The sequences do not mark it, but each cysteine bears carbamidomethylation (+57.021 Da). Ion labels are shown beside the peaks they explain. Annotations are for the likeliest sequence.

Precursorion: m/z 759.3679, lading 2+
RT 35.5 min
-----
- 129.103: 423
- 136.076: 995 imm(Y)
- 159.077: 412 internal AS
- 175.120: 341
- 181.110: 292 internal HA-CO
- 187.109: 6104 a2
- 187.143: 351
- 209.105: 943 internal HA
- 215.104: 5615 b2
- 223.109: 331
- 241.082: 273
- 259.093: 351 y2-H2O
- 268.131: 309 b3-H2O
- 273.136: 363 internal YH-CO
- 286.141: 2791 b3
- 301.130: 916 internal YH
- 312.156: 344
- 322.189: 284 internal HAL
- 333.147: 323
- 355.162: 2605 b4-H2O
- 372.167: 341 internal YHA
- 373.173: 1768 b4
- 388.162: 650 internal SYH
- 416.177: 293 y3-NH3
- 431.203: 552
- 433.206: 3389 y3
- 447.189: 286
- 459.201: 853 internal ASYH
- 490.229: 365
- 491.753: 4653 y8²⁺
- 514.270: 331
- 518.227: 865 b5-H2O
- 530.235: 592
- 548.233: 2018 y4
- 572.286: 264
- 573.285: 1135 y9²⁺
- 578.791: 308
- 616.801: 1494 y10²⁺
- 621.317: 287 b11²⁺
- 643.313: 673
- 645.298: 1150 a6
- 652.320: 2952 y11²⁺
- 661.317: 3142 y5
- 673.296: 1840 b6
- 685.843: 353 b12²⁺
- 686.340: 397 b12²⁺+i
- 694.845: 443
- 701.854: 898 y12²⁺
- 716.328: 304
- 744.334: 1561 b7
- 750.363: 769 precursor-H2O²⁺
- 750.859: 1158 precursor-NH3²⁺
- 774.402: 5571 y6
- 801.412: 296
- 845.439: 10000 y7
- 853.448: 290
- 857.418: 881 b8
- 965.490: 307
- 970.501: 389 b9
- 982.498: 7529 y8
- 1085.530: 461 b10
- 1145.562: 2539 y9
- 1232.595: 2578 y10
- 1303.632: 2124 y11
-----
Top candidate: DVASYHALLDREE [99%]
PTMs: none; Formula: C65H100N18O24; Mass error: +3.6 ppm; Matched intensity: 92%; Backbone bonds with an ion: 12 of 12; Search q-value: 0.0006; Protein: Phakinin (BFSP2, Q13515); Taxon: Homo sapiens; Measured neutral mass: 1516.721 Da; Peptide ends: one end was not made by the enzyme; Order not shown by the fragments: none

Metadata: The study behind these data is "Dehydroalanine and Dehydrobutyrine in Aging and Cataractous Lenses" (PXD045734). The sample was prepared from Homo sapiens. Conditions of this sample: material: lens fiber cells; extract: urea-insoluble fraction; lens region: outer nucleus. Digest: trypsin. Note that the data were acquired on Q Exactive with HCD fragmentation.